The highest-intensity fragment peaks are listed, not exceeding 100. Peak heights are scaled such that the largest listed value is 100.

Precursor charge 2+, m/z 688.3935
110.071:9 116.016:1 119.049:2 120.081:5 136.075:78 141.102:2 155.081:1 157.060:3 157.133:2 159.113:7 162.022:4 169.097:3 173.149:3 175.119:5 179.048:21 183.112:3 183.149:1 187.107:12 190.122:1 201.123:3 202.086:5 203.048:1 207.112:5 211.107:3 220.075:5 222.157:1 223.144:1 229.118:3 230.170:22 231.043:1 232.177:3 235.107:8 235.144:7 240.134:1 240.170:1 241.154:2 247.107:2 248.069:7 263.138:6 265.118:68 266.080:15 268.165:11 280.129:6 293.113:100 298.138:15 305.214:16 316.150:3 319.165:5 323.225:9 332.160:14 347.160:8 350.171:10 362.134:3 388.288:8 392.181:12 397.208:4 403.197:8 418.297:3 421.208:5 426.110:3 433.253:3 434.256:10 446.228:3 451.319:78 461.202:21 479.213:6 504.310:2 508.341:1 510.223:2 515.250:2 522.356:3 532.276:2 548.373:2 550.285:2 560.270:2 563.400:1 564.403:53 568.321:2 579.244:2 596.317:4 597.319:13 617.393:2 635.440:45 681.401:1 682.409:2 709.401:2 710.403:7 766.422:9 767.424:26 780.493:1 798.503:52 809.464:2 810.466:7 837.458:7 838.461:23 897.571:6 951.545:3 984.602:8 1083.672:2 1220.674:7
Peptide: YEVSVYALK[+304.2071]
Est. probability: 0.99
Mods: a TMTpro tag on K9; Molecular formula: C59[13C]7H103N11[15N]2O18; Monoisotopic mass: 1374.7720 Da; Error: +0.4 ppm; Matched intensity: 65%; Cleavages seen: 7 of 8; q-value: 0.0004; From protein: Fibronectin (Fn1, P11276); Position in protein: 1878-1886; Protein's organism: Mus musculus; Measured neutral mass: 1374.772 Da; Residues the ladder does not order: Y1-E2
Fragment matches: 293.113 -> b2, 451.319 -> y1, 136.075 -> imm. Y, 265.118 -> a2, 564.403 -> y2, 798.503 -> y4, 635.440 -> y3, 461.202 -> b4-H2O, 305.214 -> intact tag, 298.138 -> int. EVS-H2O, 332.160 -> int. SVY-H2O, 187.107 -> int. VS, 392.181 -> b3, 350.171 -> int. SVY, 235.107 -> int. YA, 984.602 -> y6, 159.113 -> int. VS-CO, 235.144 -> int. VY-CO, 897.571 -> y5, 263.138 -> int. VY, 479.213 -> b4, 207.112 -> int. YA-CO, 421.208 -> int. SVYA, 211.107 -> int. EV-H2O, 316.150 -> int. EVS, 201.123 -> int. EV-CO, 229.118 -> int. EV, 169.097 -> int. VS-H2O, 560.270 -> b5-H2O, 1083.672 -> y7, 780.493 -> y4-H2O

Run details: In terms of species, the sample is from Mus musculus. Sample details: material: chondrocytes; extract: total protein (unenriched); fraction: 01. Peptides were generated by digestion with trypsin. Mass spectrometer used: Orbitrap Fusion Lumos.